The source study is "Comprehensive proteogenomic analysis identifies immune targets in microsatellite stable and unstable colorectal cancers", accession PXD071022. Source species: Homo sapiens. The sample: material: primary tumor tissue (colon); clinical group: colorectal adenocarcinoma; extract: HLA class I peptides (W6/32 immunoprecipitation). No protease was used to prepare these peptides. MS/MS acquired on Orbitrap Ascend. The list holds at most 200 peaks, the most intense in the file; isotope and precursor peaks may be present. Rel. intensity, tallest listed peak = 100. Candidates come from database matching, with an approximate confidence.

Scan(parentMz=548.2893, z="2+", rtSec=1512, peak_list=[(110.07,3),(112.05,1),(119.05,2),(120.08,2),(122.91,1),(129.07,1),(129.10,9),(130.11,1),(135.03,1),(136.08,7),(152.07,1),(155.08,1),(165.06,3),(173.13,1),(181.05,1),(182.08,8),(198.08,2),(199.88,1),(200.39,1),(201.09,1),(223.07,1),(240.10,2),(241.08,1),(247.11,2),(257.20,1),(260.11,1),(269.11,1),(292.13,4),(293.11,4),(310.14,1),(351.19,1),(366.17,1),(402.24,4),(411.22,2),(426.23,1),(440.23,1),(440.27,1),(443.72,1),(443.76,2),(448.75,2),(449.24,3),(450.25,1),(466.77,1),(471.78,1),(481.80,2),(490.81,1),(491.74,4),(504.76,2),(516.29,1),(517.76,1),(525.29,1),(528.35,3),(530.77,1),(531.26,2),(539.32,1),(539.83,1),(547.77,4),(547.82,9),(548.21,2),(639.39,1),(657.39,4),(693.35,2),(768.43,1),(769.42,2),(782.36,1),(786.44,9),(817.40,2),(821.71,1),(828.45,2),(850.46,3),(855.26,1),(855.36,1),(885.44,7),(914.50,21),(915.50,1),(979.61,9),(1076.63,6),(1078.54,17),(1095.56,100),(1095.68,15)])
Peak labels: y1 = 182.08, y2 = 310.14, b2 = 257.20, b5 = 528.35, b6 = 657.39, b7 = 786.44, b8 = 914.50, y2-18 = 292.13, y2-17 = 293.11, b6-18 = 639.39, b7-18 = 768.43, b8-18^2 = 448.75, b8-17^2 = 449.24, imm(Y) = 136.08, b8 M+1 = 915.50
Leading candidate: KKSLAEEQY, near certain, 99%
PTMs: none | Calculated monoisotopic mass: 1094.5608 Da | Precursor error: +3.0 ppm | Intensity explained: 21% | Bonds covered: 5 of 8 | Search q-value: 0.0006 | Source protein: Probable phospholipid-transporting ATPase IIA (ATP9A, O75110) | Protein positions: 603-611 | Taxon: Homo sapiens | Order not fixed by the main ion series: S3-A5